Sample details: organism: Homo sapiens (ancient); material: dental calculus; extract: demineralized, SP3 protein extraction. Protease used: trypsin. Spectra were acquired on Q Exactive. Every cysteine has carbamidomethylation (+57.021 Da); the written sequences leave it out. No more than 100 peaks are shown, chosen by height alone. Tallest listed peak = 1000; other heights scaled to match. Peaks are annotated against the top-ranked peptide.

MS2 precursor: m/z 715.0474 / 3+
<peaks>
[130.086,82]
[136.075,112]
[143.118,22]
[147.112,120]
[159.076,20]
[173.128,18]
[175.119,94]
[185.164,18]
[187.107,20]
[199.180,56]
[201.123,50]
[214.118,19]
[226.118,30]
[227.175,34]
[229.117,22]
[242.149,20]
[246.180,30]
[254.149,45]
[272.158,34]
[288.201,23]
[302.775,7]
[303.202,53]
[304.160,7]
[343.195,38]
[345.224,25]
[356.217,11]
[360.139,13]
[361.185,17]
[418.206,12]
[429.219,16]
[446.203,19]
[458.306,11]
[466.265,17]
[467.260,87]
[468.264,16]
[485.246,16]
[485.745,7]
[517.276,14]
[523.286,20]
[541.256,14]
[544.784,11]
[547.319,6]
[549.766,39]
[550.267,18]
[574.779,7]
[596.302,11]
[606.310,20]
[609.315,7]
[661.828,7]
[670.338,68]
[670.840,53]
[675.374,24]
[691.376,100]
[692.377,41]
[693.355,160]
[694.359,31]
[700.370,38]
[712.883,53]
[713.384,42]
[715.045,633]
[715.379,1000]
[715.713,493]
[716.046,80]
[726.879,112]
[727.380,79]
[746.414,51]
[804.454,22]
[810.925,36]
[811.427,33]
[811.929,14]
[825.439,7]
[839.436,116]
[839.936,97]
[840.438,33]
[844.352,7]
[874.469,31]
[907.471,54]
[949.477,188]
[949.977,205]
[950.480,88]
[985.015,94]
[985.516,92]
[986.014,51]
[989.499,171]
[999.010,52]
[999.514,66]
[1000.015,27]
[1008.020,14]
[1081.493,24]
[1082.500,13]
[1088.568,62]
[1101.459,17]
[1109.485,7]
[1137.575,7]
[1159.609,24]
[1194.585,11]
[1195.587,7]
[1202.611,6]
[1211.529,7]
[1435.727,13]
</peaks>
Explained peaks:
147.11	y1 +K
246.18	y2 +V
303.20	y3 +G
466.27	y4 +Y
523.29	y5 +G
691.38	y7 +PA
804.45	y8 +I
159.08	b2 +TG
429.22	b4 +RN
485.25	b9^2
549.77	b10^2 +E
606.31	b11^2 +I
670.34	b12^2 +Q
726.88	b13^2 +I
810.93	b15^2 +PA
839.44	b16^2 +G
949.48	b18^2 +YG
999.01	b19^2 +V
130.09	y1-17
1081.49	b10-17
541.26	b10-17^2
1194.59	b11-17
661.83	b12-17^2
1435.73	b13-17
715.05	p^3
226.12	internal PAG
242.15	internal IQ
446.20	internal PAGYG
136.08	imm Y
485.75	b9^2 isotope
550.27	b10^2 isotope
670.84	b12^2 isotope
692.38	y7 isotope
715.38	p^3 isotope
715.71	p^3 2nd isotope
716.05	p^3 3rd isotope
727.38	b13^2 isotope
811.43	b15^2 isotope
811.93	b15^2 2nd isotope
839.94	b16^2 isotope
840.44	b16^2 2nd isotope
949.98	b18^2 isotope
950.48	b18^2 2nd isotope
999.51	b19^2 isotope
1000.02	b19^2 2nd isotope
1082.50	b10-17 isotope
1195.59	b11-17 isotope
Candidate peptides:
  TGRNPRTGEEIQIPAGYGVK (firm, 99%)
Formula: C92H151N29O30; Monoisotopic mass: 2142.1182 Da; Mass error: +1.0 ppm; Explained intensity: 71%